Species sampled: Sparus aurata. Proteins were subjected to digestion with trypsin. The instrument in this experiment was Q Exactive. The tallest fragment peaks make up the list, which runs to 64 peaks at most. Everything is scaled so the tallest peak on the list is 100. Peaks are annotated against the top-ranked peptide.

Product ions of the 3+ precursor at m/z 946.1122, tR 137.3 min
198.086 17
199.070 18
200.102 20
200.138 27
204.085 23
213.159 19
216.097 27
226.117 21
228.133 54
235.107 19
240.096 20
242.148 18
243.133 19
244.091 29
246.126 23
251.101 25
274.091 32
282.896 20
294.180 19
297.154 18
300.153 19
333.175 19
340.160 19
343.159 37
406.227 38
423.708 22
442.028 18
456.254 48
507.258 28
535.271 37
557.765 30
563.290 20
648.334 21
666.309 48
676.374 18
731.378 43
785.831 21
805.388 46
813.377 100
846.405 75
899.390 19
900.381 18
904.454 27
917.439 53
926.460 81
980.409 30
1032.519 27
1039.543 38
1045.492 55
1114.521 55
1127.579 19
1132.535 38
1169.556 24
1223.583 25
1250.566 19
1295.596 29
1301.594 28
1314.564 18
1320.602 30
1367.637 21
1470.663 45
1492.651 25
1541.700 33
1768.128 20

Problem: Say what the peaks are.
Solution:
406.227 → y4
535.271 → y5
666.309 → y6
813.377 → y7
926.460 → y8
1039.543 → y9
1470.663 → y13
1541.700 → y14
456.254 → b4
731.378 → b6
846.405 → b7
423.708 → b7++
917.439 → b8
1045.492 → b9
1132.535 → b10
1295.596 → b11
899.390 → b16++
200.138 → y2-H2O
1223.583 → y11-NH3
1114.521 → b10-H2O
557.765 → b10-H2O++
198.086 → QS-H2O internal
200.102 → AQ internal
216.097 → QS internal
235.107 → YA internal
244.091 → QD internal
251.101 → SY internal
300.153 → ALD internal

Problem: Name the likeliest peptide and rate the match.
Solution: RALDFQDAQSYADDNSLLFMETSAK (confidence 0.99)

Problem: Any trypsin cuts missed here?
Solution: The peptide has 1, after R1.

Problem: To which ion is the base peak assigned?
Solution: The m/z 813.377 peak is y7, meaning the last 7 residues (FMETSAK), charge 1+.

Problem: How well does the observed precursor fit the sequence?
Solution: Calculated m/z: 946.1080; error: +4.5 ppm.